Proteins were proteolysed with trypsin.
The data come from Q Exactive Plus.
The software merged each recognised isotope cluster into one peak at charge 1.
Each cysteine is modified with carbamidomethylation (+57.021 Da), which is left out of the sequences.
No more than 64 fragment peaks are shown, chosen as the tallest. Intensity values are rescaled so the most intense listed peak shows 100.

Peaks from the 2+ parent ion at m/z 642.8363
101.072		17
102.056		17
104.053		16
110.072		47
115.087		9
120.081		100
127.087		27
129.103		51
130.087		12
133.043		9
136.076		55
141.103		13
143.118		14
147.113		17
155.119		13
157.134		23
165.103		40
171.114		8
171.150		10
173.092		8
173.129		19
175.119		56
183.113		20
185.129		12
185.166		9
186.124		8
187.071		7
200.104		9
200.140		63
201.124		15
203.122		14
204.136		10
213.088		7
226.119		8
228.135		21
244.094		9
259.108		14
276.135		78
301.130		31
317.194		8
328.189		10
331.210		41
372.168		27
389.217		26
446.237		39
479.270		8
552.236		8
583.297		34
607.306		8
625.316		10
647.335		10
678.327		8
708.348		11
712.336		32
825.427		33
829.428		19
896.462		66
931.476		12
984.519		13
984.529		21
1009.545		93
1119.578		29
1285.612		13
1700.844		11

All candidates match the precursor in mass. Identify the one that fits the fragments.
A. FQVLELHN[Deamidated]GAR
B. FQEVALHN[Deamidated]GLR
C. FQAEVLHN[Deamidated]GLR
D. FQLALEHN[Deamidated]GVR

Result: D, FQLALEHN[Deamidated]GVR.

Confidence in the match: very high
Fragment assignments: 101.072 (imm. Q), 102.056 (imm. E), 110.072 (imm. H), 120.081 (imm. F), 157.134 (internal LA-CO), 175.119 (y1), 185.129 (internal LA), 259.108 (b2-NH3), 276.135 (b2), 331.210 (y3), 389.217 (b3), 446.237 (y4), 583.297 (y5), 712.336 (y6), 825.427 (y7), 896.462 (y8), 1009.545 (y9)